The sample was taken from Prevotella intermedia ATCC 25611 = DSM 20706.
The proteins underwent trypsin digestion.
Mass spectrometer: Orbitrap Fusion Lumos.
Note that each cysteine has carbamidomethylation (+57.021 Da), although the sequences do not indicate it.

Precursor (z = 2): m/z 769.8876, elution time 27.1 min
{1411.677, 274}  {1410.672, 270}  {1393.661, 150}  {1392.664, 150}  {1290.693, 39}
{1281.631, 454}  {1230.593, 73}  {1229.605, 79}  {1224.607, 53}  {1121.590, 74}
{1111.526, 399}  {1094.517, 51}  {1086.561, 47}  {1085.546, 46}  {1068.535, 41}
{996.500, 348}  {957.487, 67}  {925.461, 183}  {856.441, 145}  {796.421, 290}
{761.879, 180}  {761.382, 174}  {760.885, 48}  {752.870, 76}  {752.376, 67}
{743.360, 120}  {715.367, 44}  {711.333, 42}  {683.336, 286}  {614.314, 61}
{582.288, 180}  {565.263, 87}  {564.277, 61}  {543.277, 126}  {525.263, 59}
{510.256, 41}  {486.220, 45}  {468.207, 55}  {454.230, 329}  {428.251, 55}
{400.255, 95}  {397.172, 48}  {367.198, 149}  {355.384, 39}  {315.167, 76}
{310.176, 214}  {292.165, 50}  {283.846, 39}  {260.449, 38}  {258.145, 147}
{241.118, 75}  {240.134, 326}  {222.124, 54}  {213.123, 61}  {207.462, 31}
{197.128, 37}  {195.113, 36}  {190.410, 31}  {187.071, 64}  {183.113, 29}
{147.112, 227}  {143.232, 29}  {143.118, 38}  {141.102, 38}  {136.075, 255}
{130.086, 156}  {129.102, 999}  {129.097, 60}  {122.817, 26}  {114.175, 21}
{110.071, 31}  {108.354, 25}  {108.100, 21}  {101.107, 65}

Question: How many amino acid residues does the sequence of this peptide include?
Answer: Residue count: 14.

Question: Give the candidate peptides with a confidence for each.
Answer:
1. KEGLDAELTQSGYK | confident

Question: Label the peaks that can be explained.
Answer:
y1	147.112
y2	310.176
y3	367.198
y4	454.230
y5	582.288
y6	683.336
y7	796.421
y8	925.461
y9	996.500
y10	1111.526
y11	1224.607
y12	1281.631
y13	1410.672
b2	258.145
b3	315.167
b4	428.251
b5	543.277
b6	614.314
b7	743.360
b8	856.441
b9	957.487
b10	1085.546
b12	1229.605
b13	1392.664
y1-H2O	129.102
y1-NH3	130.086
y2-H2O	292.165
y5-H2O	564.277
y5-NH3	565.263
b2-H2O	240.134
b2-NH3	241.118
b5-H2O	525.263
a1	101.107
a4	400.255
a7	715.367
precursor-H2O^2	760.885
precursor-NH3^2	761.382
EG internal	187.071
imm(Y)	136.075
precursor-NH3^2 iso1	761.879
b13 iso1	1393.661
y13 iso1	1411.677

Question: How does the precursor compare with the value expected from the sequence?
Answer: That is an error of -1.1 ppm, since the calculated m/z is 769.8885.

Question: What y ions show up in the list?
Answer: y1, y2, y3, y4, y5, y6, y7, y8, y9, y10, y11, y12 and y13.

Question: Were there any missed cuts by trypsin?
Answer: Missed cleavage count: 1; located after K1.

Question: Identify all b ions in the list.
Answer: b2, b3, b4, b5, b6, b7, b8, b9, b10, b12 and b13.